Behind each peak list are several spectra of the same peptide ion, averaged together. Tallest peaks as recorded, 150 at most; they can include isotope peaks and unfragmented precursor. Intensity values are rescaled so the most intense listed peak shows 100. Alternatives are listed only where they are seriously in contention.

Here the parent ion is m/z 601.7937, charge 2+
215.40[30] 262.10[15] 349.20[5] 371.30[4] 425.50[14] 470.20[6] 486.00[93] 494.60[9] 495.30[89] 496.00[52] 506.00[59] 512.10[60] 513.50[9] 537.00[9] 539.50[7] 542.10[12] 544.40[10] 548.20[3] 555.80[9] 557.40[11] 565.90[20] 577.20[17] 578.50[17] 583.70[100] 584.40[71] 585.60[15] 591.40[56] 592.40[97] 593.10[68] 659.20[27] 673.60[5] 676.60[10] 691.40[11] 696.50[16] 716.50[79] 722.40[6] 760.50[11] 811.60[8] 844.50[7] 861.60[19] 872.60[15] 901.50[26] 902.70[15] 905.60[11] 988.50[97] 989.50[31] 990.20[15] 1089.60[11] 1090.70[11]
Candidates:
1. ITSGQGFSYSR (confidence 99%)
Monoisotopic mass: 1201.5728 Da
Organism: Schizosaccharomyces pombe
Order not shown by the fragments: S10-R11
Peak labels: y2 at 262.10; y3 at 425.50; y4 at 512.10; y5 at 659.20; y6 at 716.50; y7 at 844.50; y8 at 901.50; y9 at 988.50; y10 at 1089.60; b2 at 215.40; b6 at 544.40; b7 at 691.40; b5-NH3 at 470.20; b7-H2O at 673.60; b8-H2O at 760.50; p-H2O++ at 592.40; y9 13C at 989.50

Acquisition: The material is from Schizosaccharomyces pombe. Fragmentation type: CID. Fragment tolerance: 0.5 m/z.